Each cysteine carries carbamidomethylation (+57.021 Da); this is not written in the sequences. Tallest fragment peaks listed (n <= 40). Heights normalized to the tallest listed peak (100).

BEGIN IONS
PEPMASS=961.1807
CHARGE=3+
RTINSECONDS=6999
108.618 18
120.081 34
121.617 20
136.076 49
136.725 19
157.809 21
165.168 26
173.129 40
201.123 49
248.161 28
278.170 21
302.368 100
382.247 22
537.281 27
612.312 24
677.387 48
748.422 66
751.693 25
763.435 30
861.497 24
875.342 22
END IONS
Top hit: SLLPPLDNIINLYDFEYLASQTLTK (about even, 60%) or anything else (about even, 40%)
Neutral mass: 2880.520 Da
Interpreted peaks: 748.42 = y7 | 136.08 = immonium Y | 201.12 = b2 | 677.39 = y6 | 173.13 = a2 | 120.08 = immonium F | 248.16 = y2 | 861.50 = y8

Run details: This sample is of Saccharomyces cerevisiae origin. Experimental condition: material: isolated mitochondria; extract: digitonin-solubilised protein complexes, blue native gel slice; fraction: gel slice 113. Protease: trypsin. Acquisition instrument: Orbitrap Exploris 480.